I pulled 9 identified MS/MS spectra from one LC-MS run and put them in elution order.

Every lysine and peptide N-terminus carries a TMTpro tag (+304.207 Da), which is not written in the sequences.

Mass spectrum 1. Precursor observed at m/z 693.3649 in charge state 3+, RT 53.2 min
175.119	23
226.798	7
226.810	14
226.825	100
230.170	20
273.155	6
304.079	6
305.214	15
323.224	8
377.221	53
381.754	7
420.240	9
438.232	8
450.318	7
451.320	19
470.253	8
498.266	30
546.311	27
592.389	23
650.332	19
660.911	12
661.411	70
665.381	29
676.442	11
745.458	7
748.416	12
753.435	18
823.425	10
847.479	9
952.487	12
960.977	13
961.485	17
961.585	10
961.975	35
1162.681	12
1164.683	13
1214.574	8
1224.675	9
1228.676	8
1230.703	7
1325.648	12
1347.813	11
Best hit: EGGVTVYEADVRPPER
Reliability: fairly high, 90%
Precursor mass error: -1.7 ppm
Intensity explained: 26%
Residues the ladder does not order: E1-T5, Y7-E8, A9-D10, V11-R12, P13-E15
Explained peaks:
175.119  y1
498.266  y4
753.435  y6
377.221  y6 2+
470.253  y8 2+
748.416  b5
847.479  b6
1325.648  b10
952.487  b15 2+
1214.574  y10-NH3
305.214  tag ion

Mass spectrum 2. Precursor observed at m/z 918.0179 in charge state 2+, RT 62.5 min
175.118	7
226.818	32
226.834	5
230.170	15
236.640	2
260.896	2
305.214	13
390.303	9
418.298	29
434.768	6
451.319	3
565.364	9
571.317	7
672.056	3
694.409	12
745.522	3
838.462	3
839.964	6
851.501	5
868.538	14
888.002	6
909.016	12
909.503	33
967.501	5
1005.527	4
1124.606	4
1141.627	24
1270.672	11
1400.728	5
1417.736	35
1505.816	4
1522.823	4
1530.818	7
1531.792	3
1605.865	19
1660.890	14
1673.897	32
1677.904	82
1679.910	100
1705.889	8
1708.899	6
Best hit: LFEGSENFKR
Reliability: high, 99%
Precursor mass error: -1.2 ppm
Intensity explained: 39%
Residues the ladder does not order: G4-S5, N7-K9
Explained peaks:
175.118  y1
868.538  y4
1141.627  y7
571.317  y7 2+
1270.672  y8
1417.736  y9
418.298  b1
565.364  b2
694.409  b3
838.462  b5
967.501  b6
851.501  y4-NH3
1124.606  y7-NH3
390.303  a1
909.016  p-H2O 2+
909.503  p-NH3 2+
305.214  tag ion

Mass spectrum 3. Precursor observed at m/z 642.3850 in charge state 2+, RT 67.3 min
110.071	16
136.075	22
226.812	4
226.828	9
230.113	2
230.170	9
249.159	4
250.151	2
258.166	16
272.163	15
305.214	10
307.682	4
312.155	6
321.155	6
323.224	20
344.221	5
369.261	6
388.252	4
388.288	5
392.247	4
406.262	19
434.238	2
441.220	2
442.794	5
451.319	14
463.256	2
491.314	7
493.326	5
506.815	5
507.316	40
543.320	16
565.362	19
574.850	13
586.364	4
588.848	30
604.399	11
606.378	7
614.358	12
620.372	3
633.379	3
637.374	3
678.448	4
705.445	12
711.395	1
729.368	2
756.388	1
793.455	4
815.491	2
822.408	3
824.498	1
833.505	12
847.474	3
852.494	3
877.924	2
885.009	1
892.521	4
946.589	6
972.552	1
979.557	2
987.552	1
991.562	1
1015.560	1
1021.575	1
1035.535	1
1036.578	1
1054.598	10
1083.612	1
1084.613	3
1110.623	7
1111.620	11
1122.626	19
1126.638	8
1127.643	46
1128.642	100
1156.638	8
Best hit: SVLTQLYR
Reliability: fairly high, 90%
Precursor mass error: -1.2 ppm
Intensity explained: 15%
Residues the ladder does not order: Y7-R8
Explained peaks:
793.455  y6
892.521  y7
392.247  b1
491.314  b2
604.399  b3
705.445  b4
833.505  b5
946.589  b6
321.155  y2-NH3
434.238  y3-NH3
815.491  b5-H2O
633.379  p-H2O 2+
136.075  Imm-Y
305.214  tag ion

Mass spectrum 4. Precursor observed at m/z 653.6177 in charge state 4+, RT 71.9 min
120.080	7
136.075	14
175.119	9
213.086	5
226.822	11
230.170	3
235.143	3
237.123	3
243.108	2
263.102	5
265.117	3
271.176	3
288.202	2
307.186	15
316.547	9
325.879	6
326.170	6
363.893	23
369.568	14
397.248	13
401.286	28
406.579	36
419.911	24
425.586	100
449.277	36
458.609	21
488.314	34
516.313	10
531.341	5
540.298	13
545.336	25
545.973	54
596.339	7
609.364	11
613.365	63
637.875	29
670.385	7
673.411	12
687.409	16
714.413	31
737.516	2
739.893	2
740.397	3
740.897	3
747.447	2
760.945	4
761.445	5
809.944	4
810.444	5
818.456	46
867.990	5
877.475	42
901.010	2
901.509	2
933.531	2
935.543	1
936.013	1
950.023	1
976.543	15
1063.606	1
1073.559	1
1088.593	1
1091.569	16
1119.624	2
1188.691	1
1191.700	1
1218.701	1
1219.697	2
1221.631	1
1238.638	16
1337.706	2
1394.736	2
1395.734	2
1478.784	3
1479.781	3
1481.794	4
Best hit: KTHNQGVFDVYTPDILR
Reliability: high, 99%
Precursor mass error: +0.1 ppm
Intensity explained: 80%
Residues the ladder does not order: T2-H3
Explained peaks:
175.119  y1
288.202  y2
401.286  y3
516.313  y4
613.365  y5
307.186  y5 2+
714.413  y6
877.475  y7
976.543  y8
1091.569  y9
1238.638  y10
1337.706  y11
1394.736  y12
737.516  b1
488.314  b3 2+
325.879  b3 3+
545.336  b4 2+
363.893  b4 3+
609.364  b5 2+
406.579  b5 3+
637.875  b6 2+
425.586  b6 3+
687.409  b7 2+
458.609  b7 3+
760.945  b8 2+
818.456  b9 2+
545.973  b9 3+
867.990  b10 2+
271.176  y2-NH3
596.339  y5-NH3
1073.559  y9-H2O
809.944  b9-NH3 2+
213.086  int PD
237.123  int YT-CO
243.108  int NQ
263.102  int FD
265.117  int YT
326.170  int PDI
120.080  Imm-F
136.075  Imm-Y
761.445  b8 2+ isotope
810.444  b9-NH3 2+ isotope
1395.734  y12 isotope

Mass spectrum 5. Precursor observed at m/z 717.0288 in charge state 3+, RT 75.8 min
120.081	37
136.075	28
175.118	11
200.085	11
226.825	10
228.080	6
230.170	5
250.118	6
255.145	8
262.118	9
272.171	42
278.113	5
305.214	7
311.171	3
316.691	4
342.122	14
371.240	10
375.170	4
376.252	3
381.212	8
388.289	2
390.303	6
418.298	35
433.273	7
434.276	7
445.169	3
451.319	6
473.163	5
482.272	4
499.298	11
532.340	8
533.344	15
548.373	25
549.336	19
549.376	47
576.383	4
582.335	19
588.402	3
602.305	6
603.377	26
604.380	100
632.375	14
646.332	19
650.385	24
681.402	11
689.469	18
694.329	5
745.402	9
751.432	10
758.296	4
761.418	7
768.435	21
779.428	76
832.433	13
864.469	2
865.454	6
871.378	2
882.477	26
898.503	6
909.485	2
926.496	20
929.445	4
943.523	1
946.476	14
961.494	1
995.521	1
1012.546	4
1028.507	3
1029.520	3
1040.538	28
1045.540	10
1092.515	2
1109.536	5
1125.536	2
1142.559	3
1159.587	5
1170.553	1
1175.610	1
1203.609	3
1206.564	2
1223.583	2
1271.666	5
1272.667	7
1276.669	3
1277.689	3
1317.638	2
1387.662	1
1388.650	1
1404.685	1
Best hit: LMTEFNYNSVM[Oxidation]QVPR
Reliability: high, 99%
Precursor mass error: -1.1 ppm
Intensity explained: 60%
Residues the ladder does not order: none
Explained peaks:
175.118  y1
272.171  y2
371.240  y3
499.298  y4
646.332  y5
745.402  y6
832.433  y7
946.476  y8
1109.536  y9
1223.583  y10
418.298  b1
549.336  b2
650.385  b3
779.428  b4
926.496  b5
1040.538  b6
1203.609  b7
1317.638  b8
1404.685  b9
255.145  y2-NH3
482.272  y4-NH3
582.335  y5-CH4SO
681.402  y6-CH4SO
768.435  y7-CH4SO
882.477  y8-CH4SO
929.445  y8-NH3
1045.540  y9-CH4SO
1092.515  y9-NH3
1159.587  y10-CH4SO
1206.564  y10-NH3
632.375  b3-H2O
761.418  b4-H2O
1387.662  b9-NH3
390.303  a1
751.432  a4
898.503  a5
1012.546  a6
1175.610  a7
250.118  int NY-CO
262.118  int FN
278.113  int NY
375.170  int VM[Oxidation]Q
120.081  Imm-F
136.075  Imm-Y
305.214  tag ion

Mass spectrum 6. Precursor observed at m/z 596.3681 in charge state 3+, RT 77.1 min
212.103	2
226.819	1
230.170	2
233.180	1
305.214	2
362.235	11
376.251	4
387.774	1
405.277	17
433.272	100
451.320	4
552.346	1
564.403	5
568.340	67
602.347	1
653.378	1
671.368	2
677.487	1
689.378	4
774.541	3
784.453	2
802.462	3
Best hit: APESLPNPLLK
Reliability: fairly high, 90%
Precursor mass error: -1.4 ppm
Intensity explained: 13%
Residues the ladder does not order: P2-E3, P6-N7
Explained peaks:
451.320  y1
564.403  y2
677.487  y3
774.541  y4
387.774  y4 2+
376.251  b1
602.347  b3
689.378  b4
802.462  b5
671.368  b4-H2O
784.453  b5-H2O
305.214  tag ion

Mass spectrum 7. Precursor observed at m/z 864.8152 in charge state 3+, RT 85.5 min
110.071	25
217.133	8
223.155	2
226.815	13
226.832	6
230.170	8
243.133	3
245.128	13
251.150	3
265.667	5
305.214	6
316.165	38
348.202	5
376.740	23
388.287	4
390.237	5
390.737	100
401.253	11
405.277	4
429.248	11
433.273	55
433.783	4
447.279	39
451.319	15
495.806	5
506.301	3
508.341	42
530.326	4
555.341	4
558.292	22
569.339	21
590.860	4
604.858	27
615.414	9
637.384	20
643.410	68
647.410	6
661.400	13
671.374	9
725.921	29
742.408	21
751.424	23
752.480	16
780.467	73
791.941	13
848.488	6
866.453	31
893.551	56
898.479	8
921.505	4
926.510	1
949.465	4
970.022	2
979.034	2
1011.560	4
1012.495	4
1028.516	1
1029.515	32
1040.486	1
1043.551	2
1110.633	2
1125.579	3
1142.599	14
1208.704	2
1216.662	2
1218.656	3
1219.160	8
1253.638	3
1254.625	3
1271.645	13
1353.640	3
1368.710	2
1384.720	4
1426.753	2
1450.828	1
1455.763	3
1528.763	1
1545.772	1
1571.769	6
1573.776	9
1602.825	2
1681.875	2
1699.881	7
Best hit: QPLHIPFAIELYDNEGK
Reliability: high, 99%
Precursor mass error: -0.3 ppm
Intensity explained: 81%
Residues the ladder does not order: none
Explained peaks:
451.319  y1
508.341  y2
637.384  y3
751.424  y4
866.453  y5
1029.515  y6
1142.599  y7
1271.645  y8
1384.720  y9
1455.763  y10
1602.825  y11
1699.881  y12
433.273  b1
530.326  b2
643.410  b3
780.467  b4
390.737  b4 2+
893.551  b5
447.279  b5 2+
495.806  b6 2+
569.339  b7 2+
1208.704  b8
604.858  b8 2+
661.400  b9 2+
1450.828  b10
725.921  b10 2+
921.505  b13 2+
1012.495  y6-NH3
1125.579  y7-NH3
1253.638  y8-H2O
1254.625  y8-NH3
1681.875  y12-H2O
898.479  y13-NH3 2+
970.022  b14-NH3 2+
405.277  a1
615.414  a3
217.133  int PF-CO
223.155  int LH-CO
243.133  int IE
245.128  int PF
251.150  int LH
316.165  int PFA
348.202  int PLH
429.248  int IPFA
558.292  int PFAIE
671.374  int PFAIEL
110.071  Imm-H
305.214  tag ion

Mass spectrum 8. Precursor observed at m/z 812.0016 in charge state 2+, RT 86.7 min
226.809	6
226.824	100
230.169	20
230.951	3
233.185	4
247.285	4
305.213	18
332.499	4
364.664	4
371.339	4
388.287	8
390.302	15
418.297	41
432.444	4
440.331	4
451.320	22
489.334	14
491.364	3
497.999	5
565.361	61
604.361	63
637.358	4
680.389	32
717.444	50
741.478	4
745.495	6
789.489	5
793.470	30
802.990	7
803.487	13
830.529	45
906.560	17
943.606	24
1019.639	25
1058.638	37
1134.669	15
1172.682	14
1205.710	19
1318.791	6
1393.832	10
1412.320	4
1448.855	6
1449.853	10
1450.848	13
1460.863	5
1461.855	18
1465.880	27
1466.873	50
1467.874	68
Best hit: LADLLLDNK
Reliability: high, 99%
Precursor mass error: -0.8 ppm
Intensity explained: 58%
Residues the ladder does not order: none
Explained peaks:
451.320  y1
565.361  y2
680.389  y3
793.470  y4
906.560  y5
1019.639  y6
1134.669  y7
1205.710  y8
418.297  b1
489.334  b2
604.361  b3
717.444  b4
830.529  b5
943.606  b6
1058.638  b7
1172.682  b8
390.302  a1
802.990  p-H2O 2+
803.487  p-NH3 2+
305.213  tag ion

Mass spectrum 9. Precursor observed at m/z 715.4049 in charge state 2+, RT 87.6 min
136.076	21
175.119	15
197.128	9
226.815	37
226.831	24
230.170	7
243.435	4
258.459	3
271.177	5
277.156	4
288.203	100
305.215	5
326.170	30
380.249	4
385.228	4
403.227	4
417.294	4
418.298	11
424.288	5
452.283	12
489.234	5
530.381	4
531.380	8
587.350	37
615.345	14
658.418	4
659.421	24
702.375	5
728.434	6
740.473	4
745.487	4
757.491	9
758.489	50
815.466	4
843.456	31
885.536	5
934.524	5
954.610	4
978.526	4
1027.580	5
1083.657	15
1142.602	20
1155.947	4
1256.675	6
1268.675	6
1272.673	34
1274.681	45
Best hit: FYLDLADLR
Reliability: high, 99%
Precursor mass error: +1.0 ppm
Intensity explained: 44%
Residues the ladder does not order: L5-A6
Explained peaks:
175.119  y1
288.203  y2
403.227  y3
587.350  y5
702.375  y6
815.466  y7
978.526  y8
452.283  b1
615.345  b2
728.434  b3
843.456  b4
1027.580  b6
1142.602  b7
271.177  y2-NH3
424.288  a1
277.156  int YL
136.076  Imm-Y
305.215  tag ion

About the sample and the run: Proteolysis: trypsin. The instrument used was Orbitrap Fusion Lumos.